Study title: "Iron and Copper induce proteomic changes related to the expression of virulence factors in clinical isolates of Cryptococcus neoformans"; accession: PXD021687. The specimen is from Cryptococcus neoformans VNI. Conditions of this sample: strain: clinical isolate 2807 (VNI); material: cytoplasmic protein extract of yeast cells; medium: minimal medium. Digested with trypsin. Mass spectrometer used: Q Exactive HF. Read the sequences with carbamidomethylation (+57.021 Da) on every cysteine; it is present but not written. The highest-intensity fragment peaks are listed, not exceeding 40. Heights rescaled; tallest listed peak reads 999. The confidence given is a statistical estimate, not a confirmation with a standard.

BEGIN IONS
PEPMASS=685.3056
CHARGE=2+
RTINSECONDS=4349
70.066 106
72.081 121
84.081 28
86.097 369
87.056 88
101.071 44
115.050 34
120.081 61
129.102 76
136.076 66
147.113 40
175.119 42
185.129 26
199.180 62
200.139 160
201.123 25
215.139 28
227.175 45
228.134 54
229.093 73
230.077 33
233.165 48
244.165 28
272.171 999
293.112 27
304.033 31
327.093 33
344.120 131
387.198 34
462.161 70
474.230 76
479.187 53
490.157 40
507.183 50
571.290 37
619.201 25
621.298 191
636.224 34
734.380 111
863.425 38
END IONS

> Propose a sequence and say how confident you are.
GGNDYEIFSDPR, 0.99

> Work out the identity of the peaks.
Imm-P = 70.07, Imm-L/I = 86.10, a2 = 87.06, b2 = 115.05, Imm-F = 120.08, Imm-Y = 136.08, y1 = 175.12, b3 = 229.09, ND internal = 230.08, y2 = 272.17, YE internal = 293.11, b4-17 = 327.09, b4 = 344.12, y3 = 387.20, y4 = 474.23, a5 = 479.19, b5-17 = 490.16, b5 = 507.18, b6-17 = 619.20, y5 = 621.30, b6 = 636.22, y6 = 734.38, y7 = 863.43

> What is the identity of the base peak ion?
The annotation at m/z 272.171 is y2, which stands for the last 2 residues (PR), charge 1+.

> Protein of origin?
Phosphomannomutase (CNAG_05351, J9VWB9), residues 235 to 246.

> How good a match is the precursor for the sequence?
Error in ppm: +1.5 (calculated m/z 685.3046).